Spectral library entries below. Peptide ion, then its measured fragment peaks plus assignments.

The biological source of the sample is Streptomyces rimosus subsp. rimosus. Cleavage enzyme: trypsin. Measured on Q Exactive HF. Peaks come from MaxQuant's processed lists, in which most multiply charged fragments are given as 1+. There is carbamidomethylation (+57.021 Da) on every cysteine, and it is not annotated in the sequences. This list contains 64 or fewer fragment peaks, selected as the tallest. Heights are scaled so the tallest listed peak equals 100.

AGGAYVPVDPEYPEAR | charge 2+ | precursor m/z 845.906
136.076(9) = imm. Y,
155.117(2),
169.134(5) = internal VP-CO,
171.112(2),
175.120(7) = y1,
183.113(2),
186.088(7) = b3,
197.130(3) = internal VP,
212.103(2),
219.117(12),
229.131(6) = y2-NH3,
235.109(2) = internal AY,
235.144(2),
240.134(2),
246.156(6) = y2,
247.112(18),
254.151(3),
257.125(16) = b4,
289.153(4),
292.130(3) = internal GAY,
311.173(14),
312.153(4),
318.149(33),
321.157(3),
328.199(2),
346.175(3),
349.151(5) = internal GGAY,
353.220(2),
356.194(5),
375.167(11),
389.223(4),
392.194(21) = a5,
403.199(2),
404.226(8),
417.218(17),
420.187(24) = b5,
446.241(3),
448.219(3),
455.228(2) = y4-NH3,
472.253(7) = y4,
474.236(10),
491.264(12) = a6,
501.248(2) = b6-H2O,
516.288(2),
519.258(8) = b6,
559.283(3),
635.317(13) = y5,
701.317(2) = internal PVDPEY,
799.398(3),
816.424(35),
861.413(94) = y7,
915.491(11),
976.438(7) = y8,
986.527(8),
1073.563(14),
1075.533(2),
1081.601(4),
1145.600(6),
1172.562(100) = y10,
1174.610(39),
1271.632(8) = y11,
1273.681(30),
1372.752(12),
1443.790(5)
P(correct): 99%

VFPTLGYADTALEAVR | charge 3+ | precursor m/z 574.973
120.081(100) = imm. F,
129.103(28),
130.065(9),
130.086(9),
136.076(63) = imm. Y,
141.102(13),
143.117(11) = internal LG-CO,
147.112(11),
155.081(9),
157.133(9) = internal AL-CO,
158.092(12) = y1-NH3,
159.091(23),
169.097(9),
169.134(22),
171.112(19) = internal LG,
175.119(64) = y1,
177.102(8),
181.097(10) = internal PT-H2O,
183.149(15),
185.092(10),
185.128(11) = internal AL,
187.072(26) = internal AD,
197.130(20) = internal TL-H2O,
199.108(18) = internal PT,
199.181(23),
201.124(26),
209.140(9),
211.145(9),
213.088(9),
213.123(10),
215.138(9) = internal TL,
219.113(12),
219.150(29) = a2,
226.120(22),
237.136(9),
241.082(9),
243.134(9) = internal LE,
247.144(9) = b2,
261.087(21),
263.139(26),
273.160(10),
274.188(37) = y2,
294.180(11) = y5++,
303.179(14),
304.160(21),
318.110(24),
339.203(10),
345.227(22) = y3,
354.157(9),
377.157(17),
388.224(10),
416.263(8),
474.268(46) = y4,
557.295(11),
587.355(36) = y5,
658.388(21) = y6,
718.345(8),
759.443(9) = y7,
765.409(10),
786.443(11),
857.482(19),
874.459(8) = y8,
956.559(10),
1053.607(14)
P(correct): 99%

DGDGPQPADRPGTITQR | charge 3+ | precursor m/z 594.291
129.103(9),
130.087(4),
136.074(2),
145.061(3) = a2,
147.113(4),
155.080(2) = internal GP,
157.134(8),
165.103(12),
173.056(5) = b2,
175.120(7) = y1,
185.129(6),
209.102(2),
218.149(2),
226.119(6) = internal PQ,
228.134(3),
242.080(2),
259.108(5),
273.135(3),
276.135(25),
288.081(2) = b3,
301.129(3),
314.182(2),
346.208(2),
362.164(2),
375.203(4),
440.226(3) = internal PADR,
441.171(2),
469.204(2),
474.246(2),
496.230(2),
508.289(2),
509.226(2),
526.300(15),
540.242(2),
551.296(3),
558.817(2),
654.399(3),
680.782(3),
686.348(29),
748.392(2),
772.432(5) = y7,
796.392(3) = y15-NH3++,
797.382(9),
801.459(5),
814.402(2),
900.458(2),
902.509(3),
902.517(3),
913.476(14),
928.535(9) = y8,
959.481(2),
1003.561(13),
1043.558(3) = y9,
1114.595(2) = y10,
1169.665(2),
1187.672(24),
1194.628(5) = y11-NH3,
1211.651(100) = y11,
1322.681(12) = y12-NH3,
1339.703(6) = y12,
1360.546(3),
1436.760(21) = y13,
1493.786(13) = y14,
1608.808(3) = y15
P(correct): 99%

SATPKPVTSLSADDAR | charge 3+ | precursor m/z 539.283
112.087(14) = imm. R-NH3,
120.081(33),
129.103(100),
130.086(22),
131.081(19) = a2,
136.075(54),
136.086(15),
145.097(24),
147.113(62),
159.076(32) = b2,
164.082(15),
169.133(14),
173.092(18),
175.120(87) = y1,
182.129(20),
183.113(33),
191.084(34),
199.181(16),
200.140(39),
201.123(15),
226.155(17),
244.166(14),
246.157(50) = y2,
262.141(28),
272.171(22),
276.101(13),
288.204(80),
349.173(93),
358.145(39),
361.185(17) = y3,
375.173(16),
426.163(16),
428.212(19),
442.243(16),
462.256(44),
476.214(14) = y4,
485.725(22),
486.205(36),
498.291(30),
498.777(19),
521.261(27),
547.253(23) = y5,
575.343(20),
589.308(13),
599.290(18),
634.281(86) = y6,
646.318(29),
664.780(13),
686.377(14),
690.362(13),
702.332(29),
703.384(45),
718.355(57),
720.346(13),
747.370(14) = y7,
757.435(14),
761.351(26),
776.406(14),
786.431(40),
850.429(39),
851.456(18) = b9-H2O,
879.400(18),
961.526(16),
1059.556(100)
P(correct): 99%

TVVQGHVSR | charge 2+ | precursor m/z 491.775
70.066(40),
72.082(36) = imm. V,
74.061(7) = a1,
84.045(4) = imm. Q-NH3,
84.082(13),
86.097(3),
86.202(2),
101.071(6) = imm. Q,
106.046(7),
110.072(20) = imm. H,
112.087(4) = imm. R-NH3,
115.087(3),
129.103(14),
130.086(3),
136.076(14),
141.569(2),
143.082(2),
143.118(2),
147.113(11),
158.093(3) = y1-NH3,
169.133(4),
173.129(42) = a2,
175.119(21) = y1,
180.375(2),
183.077(2),
191.078(4),
191.095(5),
197.128(2),
201.124(27) = b2,
222.211(2),
226.118(3),
235.122(3),
235.145(9),
244.166(4),
245.076(4),
246.181(7),
247.185(11),
247.663(2),
253.131(5),
263.139(3),
274.188(16),
276.169(2),
333.177(2) = y6-H2O++,
342.186(2) = y6++,
352.182(2),
374.200(2),
377.896(3),
391.718(5) = y7++,
410.302(2),
420.994(5),
428.262(11),
473.245(5),
481.270(3),
482.765(6),
483.257(5),
498.274(2) = y4,
555.303(18) = y5,
629.327(2),
648.313(2),
683.359(16) = y6,
708.365(12),
719.330(3),
782.427(30) = y7,
981.551(100)
P(correct): 98%

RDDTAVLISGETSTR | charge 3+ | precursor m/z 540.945
129.103(14),
130.087(8),
141.102(5),
143.118(17) = internal AV-CO,
147.112(7),
159.077(4),
171.113(5) = internal AV,
173.128(4) = internal IS-CO,
175.120(17) = y1,
185.165(19) = internal VL-CO,
187.145(81),
191.087(11),
199.180(5),
201.123(6) = internal IS,
213.159(6) = internal VL,
215.138(6),
218.150(5),
244.093(7),
251.150(5),
270.167(5),
289.188(10),
303.178(10),
325.190(4),
354.142(7),
363.202(5) = y3,
402.272(9),
411.161(5),
464.247(21) = y4,
469.257(5),
483.236(5),
502.252(5),
502.747(6),
510.232(6),
512.261(5),
539.333(12),
559.247(37) = b5,
593.288(8) = y5,
594.303(8),
609.321(4) = y12-NH3++,
625.342(7),
630.325(24) = a6,
638.402(8),
643.300(16),
650.310(47) = y6,
658.317(92) = b6,
719.337(10) = y7-H2O,
724.405(5),
737.346(100) = y7,
743.406(23) = a7,
771.401(84) = b7,
783.381(4),
794.492(4),
832.426(5) = y8-H2O,
850.427(30) = y8,
867.411(10),
869.428(18),
884.484(6) = b8,
895.535(12),
912.437(8),
963.504(4) = y9,
981.512(5),
1051.628(10),
1188.688(26),
1404.766(14)
P(correct): 99%